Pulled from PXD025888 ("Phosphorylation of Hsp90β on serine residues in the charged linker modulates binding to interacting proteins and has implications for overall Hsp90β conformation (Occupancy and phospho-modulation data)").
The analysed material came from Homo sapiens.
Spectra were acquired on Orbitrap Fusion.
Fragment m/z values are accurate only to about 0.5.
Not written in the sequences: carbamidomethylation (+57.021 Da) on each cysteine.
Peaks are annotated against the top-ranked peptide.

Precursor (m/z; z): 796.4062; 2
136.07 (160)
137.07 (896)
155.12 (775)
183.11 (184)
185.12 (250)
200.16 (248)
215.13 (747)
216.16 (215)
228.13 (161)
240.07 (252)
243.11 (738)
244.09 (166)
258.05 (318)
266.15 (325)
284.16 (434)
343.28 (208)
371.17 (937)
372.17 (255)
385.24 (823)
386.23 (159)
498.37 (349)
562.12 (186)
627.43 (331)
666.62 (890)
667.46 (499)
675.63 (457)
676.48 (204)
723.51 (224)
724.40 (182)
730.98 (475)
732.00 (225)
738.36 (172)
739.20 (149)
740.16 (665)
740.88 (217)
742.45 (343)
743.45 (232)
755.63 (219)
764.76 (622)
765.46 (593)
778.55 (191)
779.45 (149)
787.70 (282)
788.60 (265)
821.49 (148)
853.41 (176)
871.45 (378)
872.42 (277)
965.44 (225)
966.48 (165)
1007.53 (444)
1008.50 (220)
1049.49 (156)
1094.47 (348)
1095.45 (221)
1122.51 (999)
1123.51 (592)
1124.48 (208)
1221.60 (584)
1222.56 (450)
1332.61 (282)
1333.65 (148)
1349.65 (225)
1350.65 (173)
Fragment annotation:
155.12 → y1 +K[Label:13C(6)15N(2)]
284.16 → y2 +E
385.24 → y3 +T
498.37 → y4 +I
627.43 → y5 +E
742.45 → y6 +D
871.45 → y7 +E
1007.53 → y8 +K[Label:13C(6)15N(2)]
1122.51 → y9 +D
562.12 → y9++
1221.60 → y10 +V
1349.65 → y11 +Q
675.63 → y11++
740.16 → y12++ +E
243.11 → b2 +IE
371.17 → b3 +Q
965.44 → b8
1094.47 → b9 +E
137.07 → y1-H2O
853.41 → y7-H2O
1332.61 → y11-NH3
215.13 → a2
343.28 → a3
787.70 → precursor-H2O++
372.17 → b3 iso1
386.23 → y3 iso1
966.48 → b8 iso1
1008.50 → y8 iso1
1095.45 → b9 iso1
1123.51 → y9 iso1
1222.56 → y10 iso1
1333.65 → y11-NH3 iso1
1350.65 → y11 iso1
Match: IEQVDK[Label:13C(6)15N(2)]EDEITEK[Label:13C(6)15N(2)], probability 99%
PTMs: a heavy SILAC label on K6 and a heavy SILAC label on K13
Molecular formula: C54[13C]12H110N12[15N]4O28
Theoretical neutral mass: 1590.7959 Da
Intensity explained: 62%
Bond coverage: 12 of 12
Source protein: Nucleolar protein 58 (NOP58, Q9Y2X3)
Protein positions: 445-457
Organism: Homo sapiens